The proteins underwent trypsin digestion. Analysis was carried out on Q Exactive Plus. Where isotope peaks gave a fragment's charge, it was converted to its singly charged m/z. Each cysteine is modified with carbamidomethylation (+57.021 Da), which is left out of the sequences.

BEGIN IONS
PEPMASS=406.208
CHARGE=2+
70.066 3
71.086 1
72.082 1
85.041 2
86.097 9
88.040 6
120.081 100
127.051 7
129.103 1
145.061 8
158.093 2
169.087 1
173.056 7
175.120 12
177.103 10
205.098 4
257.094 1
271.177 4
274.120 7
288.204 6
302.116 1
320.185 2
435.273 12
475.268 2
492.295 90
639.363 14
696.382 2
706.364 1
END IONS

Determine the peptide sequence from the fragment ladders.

Given a precursor m/z of 406.208 and a charge of 2+, the neutral mass equals 810.401 Da.

y ladder as read from the C-terminus, with water plus a proton (19.018) as the base:
y1 175.120: +156.102 = R
y2 288.204: +113.084 = L/I
y3 435.273: +147.069 = F
y4 492.295: +57.022 = G
y5 639.363: +147.068 = F
y6 696.382: +57.019 = G
From the end of the y ladder to the whole peptide (MH+): 115.03 = D

Match: DGFGFLR, calculated mass 810.402 Da. These steps cannot tell L from I.

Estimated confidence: near certain, 99%
Peak identities: y1 175.12; y2 288.20; y3 435.27; y4 492.30; y5 639.36; y5²⁺ 320.19; y6 696.38; b2 173.06; y1-NH3 158.09; y2-NH3 271.18; y4-NH3 475.27; b3-H2O 302.12; a1 88.04; a2 145.06; int. GF-CO 177.10; int. GF 205.10; imm(L/I) 86.10; imm(F) 120.08